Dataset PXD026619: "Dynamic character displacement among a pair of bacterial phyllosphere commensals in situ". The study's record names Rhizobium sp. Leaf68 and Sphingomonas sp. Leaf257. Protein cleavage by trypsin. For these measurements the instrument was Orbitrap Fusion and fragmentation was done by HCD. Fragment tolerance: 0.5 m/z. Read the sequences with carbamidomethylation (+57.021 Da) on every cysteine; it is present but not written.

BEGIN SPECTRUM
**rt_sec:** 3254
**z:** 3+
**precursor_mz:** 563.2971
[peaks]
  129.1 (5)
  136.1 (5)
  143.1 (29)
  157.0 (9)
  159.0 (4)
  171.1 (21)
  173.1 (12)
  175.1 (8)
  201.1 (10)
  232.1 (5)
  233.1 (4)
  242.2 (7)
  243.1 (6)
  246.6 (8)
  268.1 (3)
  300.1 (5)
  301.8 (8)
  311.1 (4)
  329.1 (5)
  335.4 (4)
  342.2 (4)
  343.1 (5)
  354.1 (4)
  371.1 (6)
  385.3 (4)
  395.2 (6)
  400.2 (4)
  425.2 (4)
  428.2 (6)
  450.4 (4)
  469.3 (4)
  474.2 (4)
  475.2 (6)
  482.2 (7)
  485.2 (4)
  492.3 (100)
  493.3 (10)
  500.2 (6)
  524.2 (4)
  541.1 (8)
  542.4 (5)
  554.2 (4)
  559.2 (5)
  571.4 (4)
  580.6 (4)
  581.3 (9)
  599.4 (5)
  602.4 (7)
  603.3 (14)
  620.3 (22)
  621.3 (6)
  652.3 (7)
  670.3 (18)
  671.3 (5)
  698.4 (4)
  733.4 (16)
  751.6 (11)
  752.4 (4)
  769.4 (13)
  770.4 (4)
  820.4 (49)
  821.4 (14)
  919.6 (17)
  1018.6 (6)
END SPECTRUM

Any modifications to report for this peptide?
No, none.

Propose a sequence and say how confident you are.
AVEGAGGQVVSLQPYGR (99%)

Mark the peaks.
492.3: y(4) | 820.4: y(7) | 143.1: a(2) | 620.3: y(5) | 171.1: b(2) | 670.3: b(8) | 919.6: y(8) | 733.4: y(6) | 603.3: y(5)-17 | 821.4: y(7) 13C | 769.4: b(9) | 493.3: y(4) 13C | 157.0: y(1)-18 | 246.6: y(4)^2+ | 175.1: y(1) | 652.3: b(8)-18 | 475.2: y(4)-17 | 1018.6: y(9) | 395.2: y(3) | 621.3: y(5) 13C | 428.2: b(5) | 300.1: b(3) | 232.1: y(2) | 136.1: imm. Y | 671.3: b(8) 13C | 385.3: b(9)^2+ | 400.2: a(5) | 485.2: b(6) | 474.2: y(4)-18 | 770.4: b(9) 13C

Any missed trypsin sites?
Missed sites: 0.